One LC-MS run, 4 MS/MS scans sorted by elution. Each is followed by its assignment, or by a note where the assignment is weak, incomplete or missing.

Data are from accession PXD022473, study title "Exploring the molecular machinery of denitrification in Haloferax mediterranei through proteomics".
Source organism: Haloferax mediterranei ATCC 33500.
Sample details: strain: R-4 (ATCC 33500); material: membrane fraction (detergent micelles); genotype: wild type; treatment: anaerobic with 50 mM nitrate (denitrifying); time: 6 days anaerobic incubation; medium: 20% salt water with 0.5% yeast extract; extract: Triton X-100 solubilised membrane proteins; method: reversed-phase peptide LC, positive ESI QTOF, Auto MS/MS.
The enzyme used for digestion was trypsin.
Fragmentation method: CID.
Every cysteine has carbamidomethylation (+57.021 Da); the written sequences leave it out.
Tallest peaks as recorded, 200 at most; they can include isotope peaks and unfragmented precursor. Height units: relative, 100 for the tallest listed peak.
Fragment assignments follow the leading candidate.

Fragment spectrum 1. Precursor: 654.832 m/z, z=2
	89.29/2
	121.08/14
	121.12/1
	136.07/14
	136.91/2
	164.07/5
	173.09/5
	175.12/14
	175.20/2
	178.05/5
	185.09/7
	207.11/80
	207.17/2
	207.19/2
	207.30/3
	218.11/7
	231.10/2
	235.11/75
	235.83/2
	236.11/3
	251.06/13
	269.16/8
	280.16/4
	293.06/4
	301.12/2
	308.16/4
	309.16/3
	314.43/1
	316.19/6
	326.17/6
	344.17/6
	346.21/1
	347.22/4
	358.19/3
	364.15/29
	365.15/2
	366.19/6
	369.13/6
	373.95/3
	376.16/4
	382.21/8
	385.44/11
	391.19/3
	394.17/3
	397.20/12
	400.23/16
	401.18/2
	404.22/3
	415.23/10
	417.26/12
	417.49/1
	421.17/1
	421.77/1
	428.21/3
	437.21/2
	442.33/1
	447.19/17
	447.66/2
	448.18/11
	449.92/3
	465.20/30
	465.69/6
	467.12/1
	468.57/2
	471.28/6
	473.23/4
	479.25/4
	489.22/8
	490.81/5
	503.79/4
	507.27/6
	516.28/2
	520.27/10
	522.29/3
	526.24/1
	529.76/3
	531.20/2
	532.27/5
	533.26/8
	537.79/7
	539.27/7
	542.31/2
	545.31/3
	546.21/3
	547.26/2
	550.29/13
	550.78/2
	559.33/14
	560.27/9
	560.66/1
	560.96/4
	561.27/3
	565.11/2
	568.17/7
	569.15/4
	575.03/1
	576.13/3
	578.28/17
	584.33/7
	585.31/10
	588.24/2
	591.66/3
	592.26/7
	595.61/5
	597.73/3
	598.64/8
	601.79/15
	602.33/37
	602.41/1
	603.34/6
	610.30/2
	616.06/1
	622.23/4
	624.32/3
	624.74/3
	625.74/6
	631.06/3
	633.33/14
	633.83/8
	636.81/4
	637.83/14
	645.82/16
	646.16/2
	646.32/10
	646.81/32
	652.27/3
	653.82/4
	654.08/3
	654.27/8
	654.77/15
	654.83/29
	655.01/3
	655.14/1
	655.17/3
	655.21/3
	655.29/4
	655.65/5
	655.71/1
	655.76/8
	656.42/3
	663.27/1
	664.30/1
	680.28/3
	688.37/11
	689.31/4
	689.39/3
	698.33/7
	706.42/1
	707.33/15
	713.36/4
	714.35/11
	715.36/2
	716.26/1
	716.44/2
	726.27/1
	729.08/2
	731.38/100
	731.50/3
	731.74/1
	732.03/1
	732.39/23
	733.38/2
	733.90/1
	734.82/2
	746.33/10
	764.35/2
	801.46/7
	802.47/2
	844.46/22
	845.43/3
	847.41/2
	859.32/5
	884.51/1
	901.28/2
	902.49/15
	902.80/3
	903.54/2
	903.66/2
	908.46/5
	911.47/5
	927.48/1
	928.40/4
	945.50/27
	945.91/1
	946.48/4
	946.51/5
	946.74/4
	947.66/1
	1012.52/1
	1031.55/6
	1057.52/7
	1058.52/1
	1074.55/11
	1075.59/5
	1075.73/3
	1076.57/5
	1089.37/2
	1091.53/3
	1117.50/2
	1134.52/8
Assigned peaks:
- y(1) +R, 175.12
- y(2) +K[Carbamyl], 346.21
- y(3) +A, 417.26
- y(4) +Q, 545.31
- y(5) +G, 602.33
- y(6) +E, 731.38
- y(6)^2, 366.19
- y(7) +I, 844.46
- y(8) +T, 945.50
- y(9) +E, 1074.55
- y(9)^2, 537.79
- b(2) +AY, 235.11
- b(3) +E, 364.15
- b(4) +T, 465.20
- b(5) +I, 578.28
- b(6) +E, 707.33
- b(7) +G, 764.35
- b(10) +QAK[Carbamyl], 1134.52
- y(3)-NH3, 400.23
- y(5)-NH3, 585.31
- y(6)-H2O, 713.36
- y(6)-NH3, 714.35
- y(8)-H2O, 927.48
- y(9)-NH3, 1057.52
- y(10)-H2O^2, 610.30
- b(4)-H2O, 447.19
- b(5)-H2O, 560.27
- b(6)-H2O, 689.31
- b(7)-H2O, 746.33
- b(10)-NH3, 1117.50
- a(2), 207.11
- a(5), 550.29
- parent-H2O^2, 645.82
- parent^2, 654.83
- ET internal, 231.10
- IEGQ internal, 428.21
- Y immonium, 136.07
- b(2) M+1, 236.11
- y(5) M+1, 603.34
- parent-H2O^2 M+1, 646.32
- y(6)-NH3 M+1, 715.36
- y(9)-NH3 M+1, 1058.52
ID: AYETIEGQAK[Carbamyl]R [high]
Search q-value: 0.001

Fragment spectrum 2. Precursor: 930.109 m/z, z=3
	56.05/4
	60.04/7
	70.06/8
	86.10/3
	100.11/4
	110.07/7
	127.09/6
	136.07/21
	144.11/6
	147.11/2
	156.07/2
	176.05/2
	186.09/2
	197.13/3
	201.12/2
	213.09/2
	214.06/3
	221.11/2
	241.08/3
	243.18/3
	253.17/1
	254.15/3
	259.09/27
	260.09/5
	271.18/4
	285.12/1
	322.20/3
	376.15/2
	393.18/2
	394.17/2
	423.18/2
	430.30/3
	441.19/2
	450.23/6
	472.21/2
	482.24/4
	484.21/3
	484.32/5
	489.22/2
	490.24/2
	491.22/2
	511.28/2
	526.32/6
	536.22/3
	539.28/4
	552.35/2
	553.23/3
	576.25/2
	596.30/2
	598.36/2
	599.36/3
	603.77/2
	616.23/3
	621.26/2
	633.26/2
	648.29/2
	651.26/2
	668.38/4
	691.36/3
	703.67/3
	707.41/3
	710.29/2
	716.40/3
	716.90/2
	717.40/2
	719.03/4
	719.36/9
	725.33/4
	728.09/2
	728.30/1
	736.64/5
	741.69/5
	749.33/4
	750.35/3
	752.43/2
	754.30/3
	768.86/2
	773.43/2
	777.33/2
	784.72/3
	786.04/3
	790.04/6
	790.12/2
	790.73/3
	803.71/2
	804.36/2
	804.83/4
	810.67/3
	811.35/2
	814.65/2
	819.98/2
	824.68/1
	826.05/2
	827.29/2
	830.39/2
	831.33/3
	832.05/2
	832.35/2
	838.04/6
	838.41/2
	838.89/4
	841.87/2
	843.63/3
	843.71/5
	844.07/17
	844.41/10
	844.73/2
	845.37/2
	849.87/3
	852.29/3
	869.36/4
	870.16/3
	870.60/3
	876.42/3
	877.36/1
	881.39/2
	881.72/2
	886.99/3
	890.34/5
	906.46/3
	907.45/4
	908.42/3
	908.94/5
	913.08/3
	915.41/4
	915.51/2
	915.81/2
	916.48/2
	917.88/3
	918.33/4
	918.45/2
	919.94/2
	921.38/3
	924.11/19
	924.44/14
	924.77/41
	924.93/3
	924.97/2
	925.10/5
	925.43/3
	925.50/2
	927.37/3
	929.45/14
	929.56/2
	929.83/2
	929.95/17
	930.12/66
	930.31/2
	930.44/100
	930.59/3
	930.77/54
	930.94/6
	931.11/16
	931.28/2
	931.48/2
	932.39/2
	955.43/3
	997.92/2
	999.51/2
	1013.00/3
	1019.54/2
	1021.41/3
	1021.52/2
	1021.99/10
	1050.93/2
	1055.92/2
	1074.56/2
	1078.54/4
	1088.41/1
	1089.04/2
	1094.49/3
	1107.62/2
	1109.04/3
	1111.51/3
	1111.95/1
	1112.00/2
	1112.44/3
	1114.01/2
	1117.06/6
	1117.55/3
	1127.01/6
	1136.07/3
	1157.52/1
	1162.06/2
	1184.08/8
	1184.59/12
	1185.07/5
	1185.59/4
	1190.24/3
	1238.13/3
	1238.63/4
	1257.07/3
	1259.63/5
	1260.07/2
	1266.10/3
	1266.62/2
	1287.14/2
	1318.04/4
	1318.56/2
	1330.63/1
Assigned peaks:
- y(1) +K, 147.11
- y(4) +AVI, 430.30
- y(11), 1107.62
- y(15)^2, 716.40
- y(16)^2 +N, 773.43
- y(18)^2 +TE[Cation:Ca], 907.45
- y(20)^2 +EV, 1021.52
- y(23)^2 +PDI, 1184.08
- y(24)^3 +Y, 844.07
- b(2) +EE, 259.09
- y(20)-NH3^2, 1013.00
- b(2)-H2O, 241.08
- b(5)-H2O, 616.23
- a(3), 394.17
- parent-H2O^3, 924.11
- P immonium, 70.06
- L/I immonium, 86.10
- H immonium, 110.07
- Y immonium, 136.07
- y(15)^2 M+1, 716.90
- y(15)^2 M+2, 717.40
- y(24)^3 M+1, 844.41
- parent-H2O^3 M+1, 924.44
- parent-H2O^3 M+2, 924.77
- y(23)^2 M+1, 1184.59
ID: EEYPDIEVTENPVAGGAGQNLHAVIK and a calcium ion in place of two protons (+37.947 Da), position not fixed by the fragments [low]

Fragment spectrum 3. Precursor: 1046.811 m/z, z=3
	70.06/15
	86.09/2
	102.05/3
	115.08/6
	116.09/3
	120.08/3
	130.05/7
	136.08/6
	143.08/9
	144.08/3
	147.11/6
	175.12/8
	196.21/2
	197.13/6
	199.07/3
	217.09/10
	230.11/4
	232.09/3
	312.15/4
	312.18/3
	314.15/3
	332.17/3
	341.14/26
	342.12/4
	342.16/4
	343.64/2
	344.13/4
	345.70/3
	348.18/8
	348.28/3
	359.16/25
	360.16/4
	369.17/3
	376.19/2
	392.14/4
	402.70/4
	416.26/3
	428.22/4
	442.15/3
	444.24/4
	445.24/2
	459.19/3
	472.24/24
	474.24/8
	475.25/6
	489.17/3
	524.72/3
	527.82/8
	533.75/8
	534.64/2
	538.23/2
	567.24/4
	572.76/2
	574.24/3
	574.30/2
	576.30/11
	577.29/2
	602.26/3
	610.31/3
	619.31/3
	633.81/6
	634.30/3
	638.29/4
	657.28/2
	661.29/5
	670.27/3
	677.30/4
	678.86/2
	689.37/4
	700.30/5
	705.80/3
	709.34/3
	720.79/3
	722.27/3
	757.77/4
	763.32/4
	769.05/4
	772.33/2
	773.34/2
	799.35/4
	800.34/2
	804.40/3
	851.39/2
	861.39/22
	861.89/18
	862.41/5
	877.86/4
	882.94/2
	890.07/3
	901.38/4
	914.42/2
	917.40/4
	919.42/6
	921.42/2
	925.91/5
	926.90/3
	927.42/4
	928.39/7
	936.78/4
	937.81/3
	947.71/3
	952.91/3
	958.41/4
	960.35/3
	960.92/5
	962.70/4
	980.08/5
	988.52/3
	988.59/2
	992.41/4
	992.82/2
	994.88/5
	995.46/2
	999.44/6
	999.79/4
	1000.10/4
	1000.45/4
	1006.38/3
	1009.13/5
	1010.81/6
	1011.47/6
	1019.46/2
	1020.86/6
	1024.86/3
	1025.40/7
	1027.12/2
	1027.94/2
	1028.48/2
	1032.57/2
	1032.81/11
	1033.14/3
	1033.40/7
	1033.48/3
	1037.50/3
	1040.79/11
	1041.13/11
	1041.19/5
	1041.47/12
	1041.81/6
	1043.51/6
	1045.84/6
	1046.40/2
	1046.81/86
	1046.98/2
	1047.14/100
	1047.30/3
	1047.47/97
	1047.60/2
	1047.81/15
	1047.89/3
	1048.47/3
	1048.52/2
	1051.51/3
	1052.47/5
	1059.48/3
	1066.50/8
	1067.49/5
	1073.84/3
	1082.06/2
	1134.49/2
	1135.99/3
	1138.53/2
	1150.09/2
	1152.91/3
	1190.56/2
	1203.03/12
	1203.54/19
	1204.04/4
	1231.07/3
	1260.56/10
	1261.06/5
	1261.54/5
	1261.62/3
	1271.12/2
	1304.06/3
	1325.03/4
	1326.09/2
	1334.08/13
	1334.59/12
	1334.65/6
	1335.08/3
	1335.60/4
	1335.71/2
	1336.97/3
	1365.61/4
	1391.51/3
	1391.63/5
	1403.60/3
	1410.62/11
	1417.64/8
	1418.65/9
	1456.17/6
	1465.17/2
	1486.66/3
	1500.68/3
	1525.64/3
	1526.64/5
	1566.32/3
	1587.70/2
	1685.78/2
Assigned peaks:
- y(1) +R, 175.12
- y(2) +H, 312.18
- y(4) +TY, 576.30
- y(5) +I, 689.37
- y(6) +D, 804.40
- y(6)^2, 402.70
- y(7) +D, 919.42
- y(8) +F, 1066.50
- y(8)^2, 533.75
- y(11)^2 +SEA, 677.30
- y(12) +G, 1410.62
- y(13) +D, 1525.64
- y(13)^2, 763.32
- y(15)^2 +PV, 861.39
- y(16)^2 +E, 925.91
- y(20)^2, 1203.03
- y(21)^2 +D, 1260.56
- y(22)^2 +F, 1334.08
- y(23)^3 +I, 927.42
- b(1) +[Carbamyl]-V, 143.08
- b(2) +S, 230.11
- b(3) +E, 359.16
- b(4) +I, 472.24
- b(5) +F, 619.31
- b(11), 1417.64
- b(11)^2, 709.34
- y(16)-NH3^2, 917.40
- b(3)-H2O, 341.14
- b(8)-H2O, 928.39
- b(11)-H2O^2, 700.30
- b(18)-H2O^2, 1027.94
- a(4), 444.24
- parent-H2O^3, 1040.79
- parent^3, 1046.81
- PV internal, 197.13
- FDP internal, 360.16
- PVDG internal, 369.17
- P immonium, 70.06
- L/I immonium, 86.09
- E immonium, 102.05
- F immonium, 120.08
- Y immonium, 136.08
- y(15)^2 M+1, 861.89
- parent-H2O^3 M+1, 1041.13
- parent-H2O^3 M+2, 1041.47
- parent^3 M+1, 1047.14
- parent^3 M+2, 1047.47
- parent^3 M+3, 1047.81
- y(21)^2 M+1, 1261.06
- y(22)^2 M+1, 1334.59
- y(22)^2 M+2, 1335.08
- b(11) M+1, 1418.65
ID: [Carbamyl]-VSEIFDPDRWEPVDGSEAFDDITYHR [high]
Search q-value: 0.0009

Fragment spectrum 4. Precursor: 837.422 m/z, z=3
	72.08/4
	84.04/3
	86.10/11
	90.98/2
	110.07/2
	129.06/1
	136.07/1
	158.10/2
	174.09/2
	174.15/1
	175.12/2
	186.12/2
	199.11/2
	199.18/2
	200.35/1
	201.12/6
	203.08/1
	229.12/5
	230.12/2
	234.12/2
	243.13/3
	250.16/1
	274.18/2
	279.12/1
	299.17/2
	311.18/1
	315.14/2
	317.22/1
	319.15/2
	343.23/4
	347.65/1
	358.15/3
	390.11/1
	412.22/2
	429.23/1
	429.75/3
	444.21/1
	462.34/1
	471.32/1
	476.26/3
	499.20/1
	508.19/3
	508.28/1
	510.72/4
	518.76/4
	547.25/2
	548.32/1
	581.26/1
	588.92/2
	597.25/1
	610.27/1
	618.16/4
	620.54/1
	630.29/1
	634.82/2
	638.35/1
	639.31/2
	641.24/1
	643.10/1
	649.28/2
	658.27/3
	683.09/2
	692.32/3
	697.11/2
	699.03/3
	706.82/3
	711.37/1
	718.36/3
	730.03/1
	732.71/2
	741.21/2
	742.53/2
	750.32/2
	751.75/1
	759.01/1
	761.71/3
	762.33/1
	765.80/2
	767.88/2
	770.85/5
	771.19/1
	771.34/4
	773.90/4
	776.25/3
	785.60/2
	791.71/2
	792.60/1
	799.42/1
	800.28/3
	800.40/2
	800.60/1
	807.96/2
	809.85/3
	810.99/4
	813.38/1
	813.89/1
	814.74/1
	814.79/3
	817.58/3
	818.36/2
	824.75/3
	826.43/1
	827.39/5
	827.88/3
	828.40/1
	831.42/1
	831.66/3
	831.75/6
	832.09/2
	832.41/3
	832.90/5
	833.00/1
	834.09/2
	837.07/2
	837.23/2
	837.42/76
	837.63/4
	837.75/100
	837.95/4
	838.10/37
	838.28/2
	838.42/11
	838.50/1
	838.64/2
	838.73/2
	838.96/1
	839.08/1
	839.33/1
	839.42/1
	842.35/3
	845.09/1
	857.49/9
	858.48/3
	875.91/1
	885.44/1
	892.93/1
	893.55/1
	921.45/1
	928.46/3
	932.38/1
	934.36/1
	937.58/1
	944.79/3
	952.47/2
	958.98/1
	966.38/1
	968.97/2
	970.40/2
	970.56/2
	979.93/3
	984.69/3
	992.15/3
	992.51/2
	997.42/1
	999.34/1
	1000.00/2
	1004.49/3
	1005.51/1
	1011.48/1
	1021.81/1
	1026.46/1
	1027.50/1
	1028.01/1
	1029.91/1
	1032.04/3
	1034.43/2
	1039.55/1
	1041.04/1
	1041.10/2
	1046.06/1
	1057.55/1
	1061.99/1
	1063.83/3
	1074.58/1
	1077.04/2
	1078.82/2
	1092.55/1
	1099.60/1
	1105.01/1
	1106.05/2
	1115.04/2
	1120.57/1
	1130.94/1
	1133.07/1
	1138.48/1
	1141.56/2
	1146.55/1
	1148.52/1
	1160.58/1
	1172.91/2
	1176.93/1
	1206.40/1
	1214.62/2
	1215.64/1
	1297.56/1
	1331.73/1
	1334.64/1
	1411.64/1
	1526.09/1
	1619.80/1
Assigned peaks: nothing assigned
ID: no confident match